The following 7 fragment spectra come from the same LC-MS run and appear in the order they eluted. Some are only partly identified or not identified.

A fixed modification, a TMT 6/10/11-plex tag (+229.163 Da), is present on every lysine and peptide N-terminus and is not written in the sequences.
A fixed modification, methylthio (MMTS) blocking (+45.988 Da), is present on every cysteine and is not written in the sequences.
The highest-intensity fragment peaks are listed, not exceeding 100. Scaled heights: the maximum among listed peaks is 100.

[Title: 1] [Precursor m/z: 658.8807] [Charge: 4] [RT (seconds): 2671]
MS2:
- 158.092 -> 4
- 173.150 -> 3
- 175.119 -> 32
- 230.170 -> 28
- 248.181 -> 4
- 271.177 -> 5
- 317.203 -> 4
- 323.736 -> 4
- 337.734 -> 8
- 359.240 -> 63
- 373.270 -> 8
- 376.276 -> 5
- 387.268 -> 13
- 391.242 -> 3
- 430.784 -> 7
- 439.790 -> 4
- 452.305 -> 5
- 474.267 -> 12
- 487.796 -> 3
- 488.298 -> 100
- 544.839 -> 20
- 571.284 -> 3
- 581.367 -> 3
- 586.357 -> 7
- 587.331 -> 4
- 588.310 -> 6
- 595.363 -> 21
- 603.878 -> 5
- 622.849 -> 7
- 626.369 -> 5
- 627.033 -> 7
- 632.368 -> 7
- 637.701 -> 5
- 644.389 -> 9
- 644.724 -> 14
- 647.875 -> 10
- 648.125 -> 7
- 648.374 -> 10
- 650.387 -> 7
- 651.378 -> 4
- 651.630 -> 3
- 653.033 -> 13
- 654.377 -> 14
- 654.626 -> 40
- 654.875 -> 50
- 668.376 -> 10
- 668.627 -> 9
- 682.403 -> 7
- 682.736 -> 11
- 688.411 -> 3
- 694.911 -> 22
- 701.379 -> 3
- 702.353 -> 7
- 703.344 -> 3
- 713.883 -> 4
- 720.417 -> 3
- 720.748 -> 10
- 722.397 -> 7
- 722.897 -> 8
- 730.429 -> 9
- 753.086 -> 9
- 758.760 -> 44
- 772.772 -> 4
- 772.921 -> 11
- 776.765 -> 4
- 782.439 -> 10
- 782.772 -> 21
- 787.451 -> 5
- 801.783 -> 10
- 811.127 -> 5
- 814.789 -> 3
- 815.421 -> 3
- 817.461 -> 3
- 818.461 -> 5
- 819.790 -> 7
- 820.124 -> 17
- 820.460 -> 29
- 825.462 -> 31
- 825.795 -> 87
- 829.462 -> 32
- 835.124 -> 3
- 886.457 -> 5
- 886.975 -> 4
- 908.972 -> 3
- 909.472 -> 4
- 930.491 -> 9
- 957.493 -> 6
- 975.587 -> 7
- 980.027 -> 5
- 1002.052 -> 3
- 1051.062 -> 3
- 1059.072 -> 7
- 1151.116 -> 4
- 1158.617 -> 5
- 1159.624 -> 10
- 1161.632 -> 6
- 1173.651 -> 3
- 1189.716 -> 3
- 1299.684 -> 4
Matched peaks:
175.119 → y(1)
359.240 → y(3)
474.267 → y(4)
588.310 → y(5)
702.353 → y(6)
1173.651 → y(8)
587.331 → y(8)²⁺
622.849 → y(9)²⁺
722.397 → y(11)²⁺
772.921 → y(12)²⁺
829.462 → y(13)²⁺
886.975 → y(14)²⁺
930.491 → y(15)²⁺
980.027 → y(16)²⁺
772.772 → y(17)³⁺
317.203 → b(1)
337.734 → b(2)²⁺
387.268 → b(3)²⁺
430.784 → b(4)²⁺
975.587 → b(5)
488.298 → b(5)²⁺
544.839 → b(6)²⁺
1189.716 → b(7)
595.363 → b(7)²⁺
694.911 → b(9)²⁺
730.429 → b(10)²⁺
787.451 → b(11)²⁺
644.389 → b(12)³⁺
682.403 → b(13)³⁺
720.417 → b(14)³⁺
758.760 → b(15)³⁺
782.439 → b(16)³⁺
158.092 → y(1)-NH3
271.177 → y(2)-NH3
571.284 → y(5)-NH3
713.883 → y(11)-NH3²⁺
820.460 → y(13)-H2O²⁺
586.357 → b(7)-H2O²⁺
650.387 → b(8)-H2O²⁺
654.377 → precursor-H2O⁴⁺
654.626 → precursor-NH3⁴⁺
701.379 → internal-KNND
230.170 → cleaved tag
644.724 → b(12)³⁺ iso1
654.875 → precursor-NH3⁴⁺ iso1
682.736 → b(13)³⁺ iso1
722.897 → y(11)²⁺ iso1
782.772 → b(16)³⁺ iso1
Proposed sequence: SKVSDLTQAANKNNDALR (99%)
Modifications: only the fixed ones
Calculated monoisotopic mass: 2631.4913 Da
Bond coverage: 16 of 17
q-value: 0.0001

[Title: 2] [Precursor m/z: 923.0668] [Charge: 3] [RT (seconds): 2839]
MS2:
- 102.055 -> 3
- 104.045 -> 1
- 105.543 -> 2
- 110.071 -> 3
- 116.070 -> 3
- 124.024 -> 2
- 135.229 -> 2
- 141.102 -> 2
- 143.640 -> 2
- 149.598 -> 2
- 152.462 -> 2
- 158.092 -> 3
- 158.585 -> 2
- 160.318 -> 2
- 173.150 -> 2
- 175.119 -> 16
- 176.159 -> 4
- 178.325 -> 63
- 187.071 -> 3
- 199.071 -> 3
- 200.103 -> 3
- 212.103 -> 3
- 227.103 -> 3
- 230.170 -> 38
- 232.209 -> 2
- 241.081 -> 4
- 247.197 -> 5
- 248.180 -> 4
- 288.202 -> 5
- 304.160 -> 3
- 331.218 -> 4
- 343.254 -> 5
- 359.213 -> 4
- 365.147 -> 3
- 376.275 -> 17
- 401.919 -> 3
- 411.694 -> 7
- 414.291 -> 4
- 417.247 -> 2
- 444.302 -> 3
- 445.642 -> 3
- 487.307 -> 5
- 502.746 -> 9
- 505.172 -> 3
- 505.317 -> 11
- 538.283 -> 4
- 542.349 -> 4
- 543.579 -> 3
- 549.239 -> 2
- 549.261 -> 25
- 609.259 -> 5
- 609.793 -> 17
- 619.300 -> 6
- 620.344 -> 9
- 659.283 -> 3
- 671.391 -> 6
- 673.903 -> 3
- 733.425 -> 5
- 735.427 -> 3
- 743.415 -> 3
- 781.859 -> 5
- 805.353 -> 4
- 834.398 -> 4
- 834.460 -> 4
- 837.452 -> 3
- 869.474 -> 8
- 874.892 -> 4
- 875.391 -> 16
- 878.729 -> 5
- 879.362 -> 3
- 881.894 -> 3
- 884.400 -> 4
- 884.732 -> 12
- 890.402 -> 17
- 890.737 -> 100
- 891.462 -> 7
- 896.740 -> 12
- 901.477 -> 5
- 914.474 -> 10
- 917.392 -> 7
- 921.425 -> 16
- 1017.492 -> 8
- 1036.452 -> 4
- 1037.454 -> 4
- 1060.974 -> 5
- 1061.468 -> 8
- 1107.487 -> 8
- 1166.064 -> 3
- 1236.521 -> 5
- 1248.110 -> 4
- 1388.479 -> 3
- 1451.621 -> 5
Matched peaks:
175.119 → y(1)
304.160 → y(2)
549.261 → y(5)
834.398 → y(8)
921.425 → y(9)
1036.452 → y(10)
1107.487 → y(11)
1236.521 → y(12)
1451.621 → y(14)
331.218 → b(1)
609.259 → b(3)
411.694 → b(5)²⁺
158.092 → y(1)-NH3
805.353 → b(5)-NH3
502.746 → b(7)-H3PO4²⁺
609.793 → b(9)-H3PO4²⁺
781.859 → b(12)-H3PO4²⁺
874.892 → b(14)-H3PO4²⁺
1060.974 → b(18)-H3PO4²⁺
890.402 → precursor-H3PO4³⁺
917.392 → precursor-NH3³⁺
102.055 → imm(E)
230.170 → cleaved tag
1037.454 → y(10) iso1
1061.468 → b(18)-H3PO4²⁺ iso1
Proposed sequence: TCEGRLS(+79.97)VDSQEADSGLDSGTER (99%)
Modifications: phosphorylation on S7
Calculated monoisotopic mass: 2766.1677 Da
Bond coverage: 12 of 22
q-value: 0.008

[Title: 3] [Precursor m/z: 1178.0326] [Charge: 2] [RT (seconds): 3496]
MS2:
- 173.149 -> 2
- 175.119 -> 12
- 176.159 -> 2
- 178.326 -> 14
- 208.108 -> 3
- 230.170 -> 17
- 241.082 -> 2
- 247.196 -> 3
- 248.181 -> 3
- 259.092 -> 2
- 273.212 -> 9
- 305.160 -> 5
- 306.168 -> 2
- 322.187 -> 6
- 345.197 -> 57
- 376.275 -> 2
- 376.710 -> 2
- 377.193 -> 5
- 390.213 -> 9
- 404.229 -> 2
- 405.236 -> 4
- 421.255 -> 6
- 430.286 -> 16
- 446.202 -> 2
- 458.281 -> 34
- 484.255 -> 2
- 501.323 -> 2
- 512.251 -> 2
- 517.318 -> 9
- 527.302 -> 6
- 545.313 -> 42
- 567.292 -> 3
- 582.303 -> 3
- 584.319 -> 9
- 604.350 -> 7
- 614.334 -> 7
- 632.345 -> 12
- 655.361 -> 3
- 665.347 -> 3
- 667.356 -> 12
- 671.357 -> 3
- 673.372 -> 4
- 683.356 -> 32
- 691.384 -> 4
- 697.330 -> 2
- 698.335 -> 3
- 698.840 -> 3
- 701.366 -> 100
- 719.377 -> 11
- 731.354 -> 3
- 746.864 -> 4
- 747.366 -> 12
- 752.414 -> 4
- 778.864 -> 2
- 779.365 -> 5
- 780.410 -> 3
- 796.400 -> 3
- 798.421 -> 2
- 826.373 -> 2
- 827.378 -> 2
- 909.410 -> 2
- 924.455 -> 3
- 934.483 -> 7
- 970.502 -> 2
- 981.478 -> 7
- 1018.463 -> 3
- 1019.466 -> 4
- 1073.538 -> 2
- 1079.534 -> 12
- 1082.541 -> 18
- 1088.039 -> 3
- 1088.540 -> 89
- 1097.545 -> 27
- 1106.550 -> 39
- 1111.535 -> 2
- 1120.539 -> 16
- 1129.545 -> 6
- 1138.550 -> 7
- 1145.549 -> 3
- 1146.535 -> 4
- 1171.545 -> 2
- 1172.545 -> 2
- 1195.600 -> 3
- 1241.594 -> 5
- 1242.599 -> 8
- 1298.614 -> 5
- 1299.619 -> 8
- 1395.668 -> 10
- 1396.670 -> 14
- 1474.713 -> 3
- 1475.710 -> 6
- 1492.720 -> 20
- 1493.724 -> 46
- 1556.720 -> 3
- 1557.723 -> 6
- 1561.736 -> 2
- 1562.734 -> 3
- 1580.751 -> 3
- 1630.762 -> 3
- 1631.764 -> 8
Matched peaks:
175.119 → y(1)
322.187 → y(2)
421.255 → y(3)
584.319 → y(4)
731.354 → y(5)
345.197 → b(1)
458.281 → b(2)
545.313 → b(3)
632.345 → b(4)
719.377 → b(5)
970.502 → b(8)
305.160 → y(2)-NH3
404.229 → y(3)-NH3
567.292 → y(4)-NH3
667.356 → y(5)-CH4SO
796.400 → y(6)-CH4SO
924.455 → y(7)-CH4SO
981.478 → y(8)-CH4SO
527.302 → b(3)-H2O
614.334 → b(4)-H2O
701.366 → b(5)-H2O
798.421 → b(6)-H2O
430.286 → a(2)
517.318 → a(3)
604.350 → a(4)
691.384 → a(5)
230.170 → cleaved tag
Proposed sequence: DLSSSPPGPY(+79.97)GQEM(+15.99)YVFR (60%) / DLSSS(+79.97)PPGPYGQEM(+15.99)YVFR (40%)
The fragments leave the site open.

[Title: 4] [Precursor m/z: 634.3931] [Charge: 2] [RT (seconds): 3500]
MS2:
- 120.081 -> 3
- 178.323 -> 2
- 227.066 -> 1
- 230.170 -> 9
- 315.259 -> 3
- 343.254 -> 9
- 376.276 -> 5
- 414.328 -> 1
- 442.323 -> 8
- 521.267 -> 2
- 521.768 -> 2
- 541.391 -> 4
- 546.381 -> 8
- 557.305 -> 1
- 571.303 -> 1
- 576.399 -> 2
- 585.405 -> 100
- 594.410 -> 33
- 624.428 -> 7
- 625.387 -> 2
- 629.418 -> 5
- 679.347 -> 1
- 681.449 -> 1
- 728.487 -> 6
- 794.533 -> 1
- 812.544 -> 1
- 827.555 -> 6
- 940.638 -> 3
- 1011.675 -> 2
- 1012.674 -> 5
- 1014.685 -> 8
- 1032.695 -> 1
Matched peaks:
376.276 → y(1)
546.381 → y(3)
343.254 → b(1)
442.323 → b(2)
541.391 → b(3)
629.418 → y(4)-H3PO4
728.487 → y(5)-H3PO4
827.555 → y(6)-H3PO4
624.428 → b(4)-H3PO4
681.449 → b(5)-H3PO4
794.533 → b(6)-H3PO4
315.259 → a(1)
414.328 → a(2)
585.405 → precursor-H3PO4²⁺
625.387 → precursor-H2O²⁺
230.170 → cleaved tag
Proposed sequence: LVVT(+79.97)GLK (99%)
Modifications: phosphorylation on T4
Calculated monoisotopic mass: 1266.7718 Da
Bond coverage: 5 of 6
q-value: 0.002

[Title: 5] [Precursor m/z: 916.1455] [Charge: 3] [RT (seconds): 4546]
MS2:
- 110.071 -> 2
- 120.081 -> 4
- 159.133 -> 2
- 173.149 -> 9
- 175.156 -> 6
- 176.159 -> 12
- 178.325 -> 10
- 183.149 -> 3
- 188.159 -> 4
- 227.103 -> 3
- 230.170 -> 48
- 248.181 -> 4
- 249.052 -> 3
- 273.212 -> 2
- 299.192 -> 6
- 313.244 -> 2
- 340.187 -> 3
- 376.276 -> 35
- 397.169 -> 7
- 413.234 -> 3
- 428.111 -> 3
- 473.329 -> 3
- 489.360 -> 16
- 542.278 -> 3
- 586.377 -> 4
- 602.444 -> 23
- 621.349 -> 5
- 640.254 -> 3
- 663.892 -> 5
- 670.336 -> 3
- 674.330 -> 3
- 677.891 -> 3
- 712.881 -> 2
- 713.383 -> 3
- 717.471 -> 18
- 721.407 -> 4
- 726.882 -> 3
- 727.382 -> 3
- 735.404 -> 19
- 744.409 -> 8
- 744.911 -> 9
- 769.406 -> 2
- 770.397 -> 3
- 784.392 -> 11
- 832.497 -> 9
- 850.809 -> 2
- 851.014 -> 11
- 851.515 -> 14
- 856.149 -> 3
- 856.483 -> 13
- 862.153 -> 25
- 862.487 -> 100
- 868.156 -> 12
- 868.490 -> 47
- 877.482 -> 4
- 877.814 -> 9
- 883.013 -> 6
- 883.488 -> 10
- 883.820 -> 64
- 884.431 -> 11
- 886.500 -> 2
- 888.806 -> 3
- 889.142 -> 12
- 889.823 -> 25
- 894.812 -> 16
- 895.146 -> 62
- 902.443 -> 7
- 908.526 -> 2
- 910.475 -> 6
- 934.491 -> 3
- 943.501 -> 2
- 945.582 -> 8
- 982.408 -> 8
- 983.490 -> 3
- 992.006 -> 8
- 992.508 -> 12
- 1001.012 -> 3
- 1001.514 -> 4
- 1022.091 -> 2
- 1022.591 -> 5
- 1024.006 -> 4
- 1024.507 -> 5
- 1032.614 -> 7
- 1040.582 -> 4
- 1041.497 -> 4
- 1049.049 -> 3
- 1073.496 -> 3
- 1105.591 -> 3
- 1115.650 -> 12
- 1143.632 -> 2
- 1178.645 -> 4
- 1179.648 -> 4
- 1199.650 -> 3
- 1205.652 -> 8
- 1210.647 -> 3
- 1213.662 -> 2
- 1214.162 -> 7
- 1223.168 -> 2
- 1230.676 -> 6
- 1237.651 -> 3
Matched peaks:
376.276 → y(1)
489.360 → y(2)
602.444 → y(3)
717.471 → y(4)
832.497 → y(5)
945.582 → y(6)
1032.614 → y(7)
1179.648 → y(8)
883.013 → y(11)²⁺
397.169 → b(1)
640.254 → b(3)
982.408 → b(6)
670.336 → b(7)²⁺
726.882 → b(8)²⁺
784.392 → b(9)²⁺
1115.650 → y(8)-CH4SO
1230.676 → y(9)-CH4SO
851.014 → y(11)-CH4SO²⁺
413.234 → b(2)-H3PO4
542.278 → b(3)-H3PO4
769.406 → b(5)-H3PO4
884.431 → b(6)-H3PO4
621.349 → b(7)-H3PO4²⁺
677.891 → b(8)-H3PO4²⁺
735.404 → b(9)-H3PO4²⁺
1024.006 → b(14)-H3PO4²⁺
883.488 → precursor-H3PO4³⁺
894.812 → precursor-CH4SO³⁺
910.475 → precursor-NH3³⁺
586.377 → internal-LDK
230.170 → cleaved tag
727.382 → b(8)²⁺ iso1
851.515 → y(11)-CH4SO²⁺ iso1
1024.507 → b(14)-H3PO4²⁺ iso1
Proposed sequence: S(+79.97)NENLDKIDM(+15.99)SLDDIIK (99%)
Modifications: phosphorylation on S1 and oxidation on M10
Calculated monoisotopic mass: 2745.4116 Da
Bond coverage: 13 of 16
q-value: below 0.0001

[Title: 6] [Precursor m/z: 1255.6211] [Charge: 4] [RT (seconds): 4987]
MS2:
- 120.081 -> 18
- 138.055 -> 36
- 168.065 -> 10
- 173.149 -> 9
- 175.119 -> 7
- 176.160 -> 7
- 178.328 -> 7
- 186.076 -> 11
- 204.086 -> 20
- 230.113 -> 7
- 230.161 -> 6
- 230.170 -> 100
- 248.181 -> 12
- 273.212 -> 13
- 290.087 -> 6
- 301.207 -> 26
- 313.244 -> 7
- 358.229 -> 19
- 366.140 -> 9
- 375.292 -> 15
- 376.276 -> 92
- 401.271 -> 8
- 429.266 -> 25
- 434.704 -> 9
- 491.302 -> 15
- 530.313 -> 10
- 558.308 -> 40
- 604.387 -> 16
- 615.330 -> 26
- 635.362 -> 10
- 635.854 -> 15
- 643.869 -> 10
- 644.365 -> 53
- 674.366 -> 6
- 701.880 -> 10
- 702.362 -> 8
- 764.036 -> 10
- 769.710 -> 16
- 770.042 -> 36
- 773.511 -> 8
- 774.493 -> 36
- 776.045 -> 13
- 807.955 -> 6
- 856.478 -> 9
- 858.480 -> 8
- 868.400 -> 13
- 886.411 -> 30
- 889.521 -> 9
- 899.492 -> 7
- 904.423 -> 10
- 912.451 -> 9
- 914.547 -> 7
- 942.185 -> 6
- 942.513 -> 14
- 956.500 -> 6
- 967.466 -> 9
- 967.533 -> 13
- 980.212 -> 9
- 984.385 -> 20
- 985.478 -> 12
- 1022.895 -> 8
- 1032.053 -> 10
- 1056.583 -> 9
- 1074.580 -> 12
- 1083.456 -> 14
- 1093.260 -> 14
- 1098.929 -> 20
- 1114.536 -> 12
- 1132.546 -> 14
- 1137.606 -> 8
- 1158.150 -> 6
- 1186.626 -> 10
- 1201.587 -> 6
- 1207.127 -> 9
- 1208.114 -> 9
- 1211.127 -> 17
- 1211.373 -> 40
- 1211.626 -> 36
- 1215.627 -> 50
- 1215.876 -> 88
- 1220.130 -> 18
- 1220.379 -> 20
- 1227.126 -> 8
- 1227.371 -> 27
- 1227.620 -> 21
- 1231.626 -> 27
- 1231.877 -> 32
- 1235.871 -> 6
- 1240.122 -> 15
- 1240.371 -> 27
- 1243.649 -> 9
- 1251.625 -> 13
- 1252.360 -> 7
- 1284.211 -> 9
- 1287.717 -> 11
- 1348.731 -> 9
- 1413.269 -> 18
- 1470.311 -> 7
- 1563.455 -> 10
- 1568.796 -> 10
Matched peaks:
376.276 → y(1)
491.302 → y(2)
604.387 → y(3)
774.493 → y(5)
889.521 → y(6)
1287.717 → y(9)
644.365 → y(9)²⁺
701.880 → y(10)²⁺
807.955 → y(12)²⁺
858.480 → y(13)²⁺
967.533 → y(15)²⁺
1032.053 → y(16)²⁺
1284.211 → y(18)²⁺
856.478 → y(18)³⁺
1348.731 → y(19)²⁺
899.492 → y(19)³⁺
942.185 → y(20)³⁺
1098.929 → y(24)³⁺
301.207 → b(1)
358.229 → b(2)
429.266 → b(3)
558.308 → b(4)
615.330 → b(5)
702.362 → b(6)
635.362 → y(9)-H2O²⁺
635.854 → y(9)-NH3²⁺
886.411 → b(8)-NH3
985.478 → b(9)-NH3
1132.546 → b(10)-NH3
273.212 → a(1)
401.271 → a(3)
530.313 → a(4)
674.366 → a(6)
120.081 → imm(F)
230.170 → cleaved tag
942.513 → y(20)³⁺ iso1
Proposed sequence: AGAEGSSNVFS(+79.97)M(+15.99)FDQTQIQEFKEAFTVIDQNRDGIIDK (60%) / AGAEGSS(+79.97)NVFSM(+15.99)FDQTQIQEFKEAFTVIDQNRDGIIDK (20%) / AGAEGSSNVFSM(+15.99)FDQT(+79.97)QIQEFKEAFTVIDQNRDGIIDK (15%)
The fragments leave the site open.

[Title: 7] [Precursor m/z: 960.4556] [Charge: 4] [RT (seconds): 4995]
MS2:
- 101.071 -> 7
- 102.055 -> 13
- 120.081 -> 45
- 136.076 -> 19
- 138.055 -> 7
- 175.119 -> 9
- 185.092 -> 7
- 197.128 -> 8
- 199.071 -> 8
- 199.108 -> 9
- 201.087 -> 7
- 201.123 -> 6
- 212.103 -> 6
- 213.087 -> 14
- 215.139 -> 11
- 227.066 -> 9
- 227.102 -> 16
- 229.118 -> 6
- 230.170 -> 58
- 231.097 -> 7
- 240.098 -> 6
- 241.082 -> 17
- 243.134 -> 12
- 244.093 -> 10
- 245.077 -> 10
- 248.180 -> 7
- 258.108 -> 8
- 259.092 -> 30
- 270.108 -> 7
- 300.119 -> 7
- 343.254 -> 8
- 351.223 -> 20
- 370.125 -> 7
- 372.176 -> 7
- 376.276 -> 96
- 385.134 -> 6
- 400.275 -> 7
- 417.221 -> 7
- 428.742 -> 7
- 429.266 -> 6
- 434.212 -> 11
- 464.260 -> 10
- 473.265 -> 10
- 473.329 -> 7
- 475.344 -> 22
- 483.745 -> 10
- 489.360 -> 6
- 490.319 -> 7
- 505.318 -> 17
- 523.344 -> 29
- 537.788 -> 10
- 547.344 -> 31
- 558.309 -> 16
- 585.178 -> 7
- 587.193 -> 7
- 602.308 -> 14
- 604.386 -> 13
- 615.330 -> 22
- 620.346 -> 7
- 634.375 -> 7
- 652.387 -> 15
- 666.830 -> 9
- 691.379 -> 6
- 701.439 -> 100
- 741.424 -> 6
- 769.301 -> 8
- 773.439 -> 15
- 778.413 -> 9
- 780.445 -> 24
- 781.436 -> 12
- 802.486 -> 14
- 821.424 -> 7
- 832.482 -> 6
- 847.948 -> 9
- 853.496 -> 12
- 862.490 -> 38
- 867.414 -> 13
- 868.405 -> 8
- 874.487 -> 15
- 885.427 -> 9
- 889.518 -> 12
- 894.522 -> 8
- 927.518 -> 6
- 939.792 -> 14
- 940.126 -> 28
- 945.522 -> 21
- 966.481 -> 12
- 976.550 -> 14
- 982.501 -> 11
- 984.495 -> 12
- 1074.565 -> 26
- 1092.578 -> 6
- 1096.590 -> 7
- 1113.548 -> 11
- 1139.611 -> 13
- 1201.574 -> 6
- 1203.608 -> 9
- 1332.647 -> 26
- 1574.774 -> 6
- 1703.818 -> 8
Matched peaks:
376.276 → y(1)
475.344 → y(2)
604.386 → y(3)
701.439 → y(4)
351.223 → y(4)²⁺
802.486 → y(5)
889.518 → y(6)
976.550 → y(7)
1139.611 → y(8)
868.405 → y(13)²⁺
343.254 → b(1)
400.275 → b(2)
547.344 → b(3)
773.439 → b(5)
874.487 → b(6)
945.522 → b(7)
1074.565 → b(8)
1203.608 → b(9)
1332.647 → b(10)
1574.774 → b(12)
1703.818 → b(13)
927.518 → b(7)-H2O
372.176 → internal-EEL
102.055 → imm(E)
120.081 → imm(F)
136.076 → imm(Y)
230.170 → cleaved tag
Proposed sequence: IGFPETAEEELEEIASENS(+79.97)DSIYSSTPEVK (40%) / IGFPETAEEELEEIASENSDS(+79.97)IYSSTPEVK (30%) / IGFPETAEEELEEIAS(+79.97)ENSDSIYSSTPEVK (25%)
The fragments leave the site open.

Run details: Taxonomy: Mus musculus. The study asks how the natural compound Corylin delays aging in mice, using proteome, phosphoproteome and lysine acetylome profiling of quadriceps, kidney and liver from male and female mice. Young, aged, and aged Corylin-treated mice are compared, with samples multiplexed by TMT 10-plex labeling alongside a pooled reference channel. These runs are the phosphoproteome part. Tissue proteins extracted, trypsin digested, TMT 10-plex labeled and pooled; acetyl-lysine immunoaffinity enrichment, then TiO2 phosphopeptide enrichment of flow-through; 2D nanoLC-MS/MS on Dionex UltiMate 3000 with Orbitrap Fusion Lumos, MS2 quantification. Recorded for this sample: strain: C57BL/6J; material: quadriceps muscle; extract: TiO2 phosphopeptide enrichment (acetyl-lysine flow-through); sex: male; mixed groups: young, aged, aged + Corylin, pooled reference. Enzyme used for proteolysis: trypsin. Which instrument? Orbitrap Fusion Lumos.